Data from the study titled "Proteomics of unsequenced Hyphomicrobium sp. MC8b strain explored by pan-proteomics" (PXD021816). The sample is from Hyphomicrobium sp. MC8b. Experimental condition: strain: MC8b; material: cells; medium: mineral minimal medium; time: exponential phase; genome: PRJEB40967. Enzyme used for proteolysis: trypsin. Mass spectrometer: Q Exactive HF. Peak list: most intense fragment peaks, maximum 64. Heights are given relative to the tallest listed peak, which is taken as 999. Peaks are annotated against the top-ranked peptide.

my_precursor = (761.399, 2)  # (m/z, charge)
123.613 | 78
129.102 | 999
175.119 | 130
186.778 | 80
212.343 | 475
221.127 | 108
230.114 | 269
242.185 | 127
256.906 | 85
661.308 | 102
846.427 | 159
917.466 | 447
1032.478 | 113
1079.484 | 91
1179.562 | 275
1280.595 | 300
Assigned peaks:
* 175.119 = y1 +R
* 917.466 = y8
* 1032.478 = y9 +D
* 1179.562 = y10 +F
* 1280.595 = y11 +T
* 242.185 = b2 +LK
Shortlist:
1. LKTFDDGKAEIER (highly likely)
Mods: none
Monoisotopic mass: 1520.7835 Da
Matched intensity: 36%
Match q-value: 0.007
Residues whose order the peaks leave open: L1-K2, D6-E12